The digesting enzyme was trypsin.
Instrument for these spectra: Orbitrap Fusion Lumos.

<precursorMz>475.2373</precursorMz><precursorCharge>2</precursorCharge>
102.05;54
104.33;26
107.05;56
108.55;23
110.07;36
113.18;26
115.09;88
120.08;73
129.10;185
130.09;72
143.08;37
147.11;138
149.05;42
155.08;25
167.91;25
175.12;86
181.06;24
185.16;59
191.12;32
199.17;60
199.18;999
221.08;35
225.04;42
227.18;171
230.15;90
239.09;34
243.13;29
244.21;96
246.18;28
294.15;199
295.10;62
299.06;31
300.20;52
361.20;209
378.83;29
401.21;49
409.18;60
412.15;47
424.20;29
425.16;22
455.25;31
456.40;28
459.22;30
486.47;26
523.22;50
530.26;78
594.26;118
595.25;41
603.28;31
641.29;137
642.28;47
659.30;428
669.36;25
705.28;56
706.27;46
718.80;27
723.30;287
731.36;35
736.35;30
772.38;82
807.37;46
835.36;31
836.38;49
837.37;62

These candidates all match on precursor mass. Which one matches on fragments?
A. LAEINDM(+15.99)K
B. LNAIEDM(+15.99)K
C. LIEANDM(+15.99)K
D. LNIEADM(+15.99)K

(C)

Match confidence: very high
Labelled peaks:
199.18 a2
659.30 y6-CH4SO
723.30 y6
294.15 y2
129.10 y1-H2O
227.18 b2
147.11 y1
594.26 y5
230.15 y2-CH4SO
772.38 y7-CH4SO
530.26 y5-CH4SO
130.09 y1-NH3
409.18 y3
705.28 y6-H2O
102.05 E immonium
523.22 y4
836.38 y7
706.27 y6-NH3
459.22 y4-CH4SO
243.13 internal IE